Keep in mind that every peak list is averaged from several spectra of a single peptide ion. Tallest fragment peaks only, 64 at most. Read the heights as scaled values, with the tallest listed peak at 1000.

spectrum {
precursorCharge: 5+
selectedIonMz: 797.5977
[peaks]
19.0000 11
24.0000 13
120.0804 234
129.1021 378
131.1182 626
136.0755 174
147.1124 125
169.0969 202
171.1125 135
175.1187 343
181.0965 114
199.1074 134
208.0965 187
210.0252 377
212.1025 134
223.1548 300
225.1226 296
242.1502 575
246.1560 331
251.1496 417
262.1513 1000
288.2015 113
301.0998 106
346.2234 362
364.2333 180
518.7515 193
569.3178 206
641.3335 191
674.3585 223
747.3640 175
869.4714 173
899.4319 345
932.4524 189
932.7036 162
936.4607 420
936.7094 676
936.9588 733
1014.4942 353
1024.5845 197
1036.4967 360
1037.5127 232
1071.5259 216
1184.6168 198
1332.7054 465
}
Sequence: LQPTINTNKDSEIDAHKQESGIAPNFVHSQDGSHLR
Reliability: low, 60%
Alternatives: something unlisted [low, 40%]
Fragment annotation: 242.1502 = b2, 1036.4967 = y9, 899.4319 = y8, 175.1187 = y1, 225.1226 = b2-NH3, 120.0804 = imm(F), 1037.5127 = y9 isotope, 569.3178 = y5, 518.7515 = y9 2+, 641.3335 = internal PTINTN, 747.3640 = y13 2+, 288.2015 = y2

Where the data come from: Sample origin: Escherichia coli. Fragmentation by HCD.